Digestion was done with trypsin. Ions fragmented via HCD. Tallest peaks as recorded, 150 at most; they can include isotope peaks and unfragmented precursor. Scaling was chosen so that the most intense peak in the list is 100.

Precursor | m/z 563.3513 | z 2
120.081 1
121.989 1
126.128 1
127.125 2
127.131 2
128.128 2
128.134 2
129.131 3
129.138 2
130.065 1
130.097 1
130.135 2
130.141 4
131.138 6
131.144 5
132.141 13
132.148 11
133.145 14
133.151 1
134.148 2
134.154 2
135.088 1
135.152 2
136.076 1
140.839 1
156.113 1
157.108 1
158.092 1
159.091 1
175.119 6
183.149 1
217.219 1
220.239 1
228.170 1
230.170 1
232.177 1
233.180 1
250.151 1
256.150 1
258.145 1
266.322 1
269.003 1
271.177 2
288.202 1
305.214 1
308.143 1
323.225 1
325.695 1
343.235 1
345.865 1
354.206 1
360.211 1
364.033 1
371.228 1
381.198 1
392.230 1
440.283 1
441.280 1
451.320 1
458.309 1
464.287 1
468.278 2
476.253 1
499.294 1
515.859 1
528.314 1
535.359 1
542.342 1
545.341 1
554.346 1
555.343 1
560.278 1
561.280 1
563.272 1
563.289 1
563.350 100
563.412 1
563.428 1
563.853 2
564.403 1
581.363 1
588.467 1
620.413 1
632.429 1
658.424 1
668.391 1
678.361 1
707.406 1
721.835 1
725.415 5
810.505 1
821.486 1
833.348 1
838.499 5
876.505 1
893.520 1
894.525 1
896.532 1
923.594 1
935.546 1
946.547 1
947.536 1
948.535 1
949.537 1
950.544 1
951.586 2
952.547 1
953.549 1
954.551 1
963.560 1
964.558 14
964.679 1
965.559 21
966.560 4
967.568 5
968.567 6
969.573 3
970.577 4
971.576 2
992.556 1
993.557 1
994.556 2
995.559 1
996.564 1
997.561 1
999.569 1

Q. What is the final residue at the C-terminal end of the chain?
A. That is arginine (R).

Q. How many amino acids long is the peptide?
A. 7 amino acid residues.

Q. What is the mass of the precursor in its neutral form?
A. Neutral mass = 2 × (m/z − 1.00728) = 1124.688 Da.

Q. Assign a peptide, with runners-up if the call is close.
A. [TMTpro]-YISGILR
Posterior probability: 85%
Other possibilities: [TMTpro]-YISGLLR 10%
These differ only by I and L, which have the same mass.

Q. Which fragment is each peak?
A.
| m/z | ion |
|---|---|
| 175.119 | y1 |
| 288.202 | y2 |
| 458.309 | y4 |
| 545.341 | y5 |
| 658.424 | y6 |
| 468.278 | b1 |
| 581.363 | b2 |
| 668.391 | b3 |
| 725.415 | b4 |
| 838.499 | b5 |
| 951.586 | b6 |
| 157.108 | y1-H2O |
| 158.092 | y1-NH3 |
| 271.177 | y2-NH3 |
| 441.280 | y4-NH3 |
| 528.314 | y5-NH3 |
| 707.406 | b4-H2O |
| 440.283 | a1 |
| 810.505 | a5 |
| 923.594 | a6 |
| 554.346 | precursor-H2O²⁺ |
| 563.350 | precursor²⁺ |
| 258.145 | ISG internal |
| 371.228 | ISGI internal |
| 136.076 | imm(Y) |
| 305.214 | intact tag |
| 126.128 | reporter |
| 127.125 | reporter |
| 127.131 | reporter |
| 128.128 | reporter |
| 128.134 | reporter |
| 129.131 | reporter |
| 129.138 | reporter |
| 130.135 | reporter |
| 130.141 | reporter |
| 131.138 | reporter |
| 131.144 | reporter |
| 132.141 | reporter |
| 132.148 | reporter |
| 133.145 | reporter |
| 133.151 | reporter |
| 134.148 | reporter |
| 134.154 | reporter |
| 135.152 | reporter |
| 563.853 | precursor²⁺+i |

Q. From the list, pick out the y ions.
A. y1, y2, y4, y5 and y6.

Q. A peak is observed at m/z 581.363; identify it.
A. Peak m/z 581.363 -> b2: the first 2 residues (YI), charge 1+.

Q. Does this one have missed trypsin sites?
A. Missed cleavages: none.

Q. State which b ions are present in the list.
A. b1, b2, b3, b4, b5 and b6.